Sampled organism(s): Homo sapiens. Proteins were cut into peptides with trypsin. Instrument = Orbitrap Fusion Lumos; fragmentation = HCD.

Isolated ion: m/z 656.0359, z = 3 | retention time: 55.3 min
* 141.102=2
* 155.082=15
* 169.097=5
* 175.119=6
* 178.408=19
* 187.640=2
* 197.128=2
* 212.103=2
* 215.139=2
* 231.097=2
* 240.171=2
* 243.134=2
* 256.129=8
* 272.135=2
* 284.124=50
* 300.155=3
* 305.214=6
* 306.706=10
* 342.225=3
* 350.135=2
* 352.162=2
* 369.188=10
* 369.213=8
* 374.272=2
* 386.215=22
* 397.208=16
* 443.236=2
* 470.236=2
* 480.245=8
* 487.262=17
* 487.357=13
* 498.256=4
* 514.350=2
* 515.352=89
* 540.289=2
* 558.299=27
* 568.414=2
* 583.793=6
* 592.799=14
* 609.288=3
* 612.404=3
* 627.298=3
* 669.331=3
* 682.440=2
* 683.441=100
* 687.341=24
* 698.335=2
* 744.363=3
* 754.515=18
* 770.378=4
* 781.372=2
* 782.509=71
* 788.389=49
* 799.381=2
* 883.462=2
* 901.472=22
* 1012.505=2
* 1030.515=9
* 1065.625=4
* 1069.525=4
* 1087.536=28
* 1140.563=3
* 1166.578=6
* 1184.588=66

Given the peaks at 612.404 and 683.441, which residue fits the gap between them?
Subtraction gives 71.037, which matches the residue mass of alanine (A) (71.037).

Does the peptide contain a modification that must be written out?
Yep: a TMTpro tag on the N-terminus.

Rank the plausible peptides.
(+304.21)-PLPAVPGELTEATPNR (0.99)

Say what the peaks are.
175.119 y1; 386.215 y3; 487.262 y4; 558.299 y5; 687.341 y6; 788.389 y7; 901.472 y8; 1030.515 y9; 1087.536 y10; 1184.588 y11; 592.799 y11^2; 515.352 b2; 612.404 b3; 683.441 b4; 782.509 b5; 1065.625 b8; 272.135 y2-NH3; 369.188 y3-NH3; 470.236 y4-NH3; 540.289 y5-H2O; 669.331 y6-H2O; 770.378 y7-H2O; 883.462 y8-H2O; 1012.505 y9-H2O; 1069.525 y10-H2O; 1166.578 y11-H2O; 583.793 y11-H2O^2; 374.272 a1; 487.357 a2; 754.515 a5; 141.102 internal-PA-CO; 155.082 internal-PG; 169.097 internal-PA; 197.128 internal-VP; 212.103 internal-PN; 215.139 internal-LT; 231.097 internal-TE; 243.134 internal-EL; 284.124 internal-PGE; 300.155 internal-GEL; 397.208 internal-PGEL; 498.256 internal-PGELT; 627.298 internal-PGELTE; 305.214 intact tag